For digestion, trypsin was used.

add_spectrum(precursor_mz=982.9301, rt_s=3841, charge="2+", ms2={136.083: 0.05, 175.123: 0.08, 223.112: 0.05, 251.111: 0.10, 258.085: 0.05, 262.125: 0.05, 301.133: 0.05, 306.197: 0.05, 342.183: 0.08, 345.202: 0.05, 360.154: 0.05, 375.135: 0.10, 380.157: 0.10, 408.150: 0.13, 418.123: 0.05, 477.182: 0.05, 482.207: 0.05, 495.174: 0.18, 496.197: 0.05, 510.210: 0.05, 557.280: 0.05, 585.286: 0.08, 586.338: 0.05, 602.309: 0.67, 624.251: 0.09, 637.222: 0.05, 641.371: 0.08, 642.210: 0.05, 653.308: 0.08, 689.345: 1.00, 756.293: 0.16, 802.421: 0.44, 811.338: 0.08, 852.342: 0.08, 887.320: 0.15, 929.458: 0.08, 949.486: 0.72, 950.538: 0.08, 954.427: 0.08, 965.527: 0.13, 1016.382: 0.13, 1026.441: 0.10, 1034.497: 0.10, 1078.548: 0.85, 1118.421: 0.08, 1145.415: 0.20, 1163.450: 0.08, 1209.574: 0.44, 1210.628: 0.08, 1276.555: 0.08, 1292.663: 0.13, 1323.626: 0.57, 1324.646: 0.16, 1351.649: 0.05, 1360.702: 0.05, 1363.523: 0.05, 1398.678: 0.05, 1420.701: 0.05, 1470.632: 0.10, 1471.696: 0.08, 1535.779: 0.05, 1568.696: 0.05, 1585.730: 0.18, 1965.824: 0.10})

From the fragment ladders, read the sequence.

Precursor: m/z 982.9301; charge: 2+; neutral mass: 1963.846 Da.

y ions: C-terminus first, starting mass water plus a proton (19.018):
y1 175.123: +156.105 = R
y? 602.309: +427.186 = an open gap
y? 689.345: +87.036 = S
y? 802.421: +113.076 = L/I
y? 949.486: +147.065 = F
y? 1078.548: +129.062 = E
y? 1209.574: +131.026 = M
y? 1323.626: +114.052 = N
y? 1585.730: +262.104 = possibly D + F
Intact peptide (MH+) less the final y ion: 379.12 = an open gap

The b series is read from the N-terminus and starts from a proton (1.007):
b2 251.111: +250.104 = possibly S + Y
b3 380.157: +129.046 = E
b4 495.174: +115.017 = D
b6 756.293: +261.119 = possibly F + N
b7 887.320: +131.027 = M
b8 1016.382: +129.062 = E
b9 1163.450: +147.068 = F

From b 495.174, y 1323.626 and the neutral mass: 147.06 = F

These steps get as far as [250.104]EDFNMEFLS[427.186]R, leaving the gaps open. Leu and Ile weigh the same, so both are written L.

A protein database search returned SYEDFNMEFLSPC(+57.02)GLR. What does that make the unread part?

250.104: SY, 250.095 by calculation
427.186: PC(+57.02)GL, 427.189 by calculation
Peptide mass: 1963.844 Da (calculated).

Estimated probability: 99%
Fragment matches: {"689.345": "y6", "1078.548": "y9", "949.486": "y8", "602.309": "y5", "1323.626": "y11", "802.421": "y7", "1209.574": "y10", "1145.415": "b9-H2O", "495.174": "b4", "1585.730": "y13", "1324.646": "y11 isotope", "756.293": "b6", "887.320": "b7", "408.150": "int. YED", "1016.382": "b8", "1470.632": "y12", "251.111": "b2", "380.157": "b3", "375.135": "int. NME", "624.251": "b5-H2O", "653.308": "y11-H2O^2", "1163.450": "b9", "1276.555": "b10", "175.123": "y1", "585.286": "y5-NH3", "223.112": "a2", "477.182": "b4-H2O", "1363.523": "b11", "1568.696": "y13-NH3", "262.125": "int. FN"}